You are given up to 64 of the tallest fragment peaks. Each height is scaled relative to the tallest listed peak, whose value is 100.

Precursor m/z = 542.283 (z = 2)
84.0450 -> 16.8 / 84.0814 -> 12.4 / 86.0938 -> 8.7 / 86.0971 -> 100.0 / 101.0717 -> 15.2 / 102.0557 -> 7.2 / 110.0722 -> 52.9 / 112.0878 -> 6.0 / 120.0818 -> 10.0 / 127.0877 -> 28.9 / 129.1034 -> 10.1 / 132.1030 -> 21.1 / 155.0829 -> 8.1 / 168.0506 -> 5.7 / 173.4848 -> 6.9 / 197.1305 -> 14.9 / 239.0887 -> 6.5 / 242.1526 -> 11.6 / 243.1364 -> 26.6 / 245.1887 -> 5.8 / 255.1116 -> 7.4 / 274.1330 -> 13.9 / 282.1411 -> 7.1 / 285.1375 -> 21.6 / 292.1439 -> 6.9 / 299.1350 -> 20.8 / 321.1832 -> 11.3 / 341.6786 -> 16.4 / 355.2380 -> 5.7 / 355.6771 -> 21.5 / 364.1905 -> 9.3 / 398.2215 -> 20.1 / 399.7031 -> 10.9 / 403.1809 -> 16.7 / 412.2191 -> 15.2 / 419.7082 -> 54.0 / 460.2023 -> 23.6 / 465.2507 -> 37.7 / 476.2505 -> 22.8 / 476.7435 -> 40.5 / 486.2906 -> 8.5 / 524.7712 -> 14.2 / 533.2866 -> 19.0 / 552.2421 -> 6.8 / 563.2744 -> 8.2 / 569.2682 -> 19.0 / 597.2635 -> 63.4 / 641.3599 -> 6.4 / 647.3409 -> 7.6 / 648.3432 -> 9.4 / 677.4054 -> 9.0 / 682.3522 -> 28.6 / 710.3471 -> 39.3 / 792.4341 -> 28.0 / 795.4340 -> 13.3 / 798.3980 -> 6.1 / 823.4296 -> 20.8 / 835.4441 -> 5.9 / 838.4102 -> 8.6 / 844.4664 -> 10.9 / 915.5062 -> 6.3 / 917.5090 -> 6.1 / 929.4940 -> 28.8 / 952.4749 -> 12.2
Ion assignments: 132.1030 y1 | 677.4054 y5 | 792.4341 y6 | 929.4940 y7 | 465.2507 y7(2+) | 155.0829 b2 | 292.1439 b3 | 563.2744 b5 | 282.1411 b5(2+) | 710.3471 b6 | 355.6771 b6(2+) | 823.4296 b7 | 412.2191 b7(2+) | 952.4749 b8 | 476.7435 b8(2+) | 243.1364 y2-H2O | 274.1330 b3-H2O | 127.0877 a2 | 682.3522 a6 | 795.4340 a7 | 533.2866 precursor-H2O(2+) | 84.0450 Imm-E-H2O | 86.0971 Imm-L/I | 102.0557 Imm-E | 110.0722 Imm-H | 112.0878 Imm-R-NH3 | 120.0818 Imm-F
Match: GPHDRFIEL (confident)
Elemental formula: C49H74N14O14
Share of listed intensity explained: 55%
Backbone bonds with an ion: 7 of 8
Taxon: Homo sapiens
Stretches of unproven order: G1-P2
Looks chimeric with: RMDGHIQLI/2 at m/z 541.79, with 245.1887 y2 | 403.1809 b3 | 460.2023 b4 | 597.2635 b5 | 838.4102 b7

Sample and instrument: The sample material stems from Homo sapiens. The sample: run type: fraction series; strain: SK-N-MC expressing HLA-A*02:01; material: cells; health: Ewing sarcoma; treatment: interferon gamma; dose: 100 IU/mL; time: 24 h; extract: HLA class I peptides (bb7.2 immunoprecipitation); fraction: 2. A protease was not used on the sample before the peptides were measured. The instrument in this experiment was Orbitrap Fusion; ions were fragmented by HCD.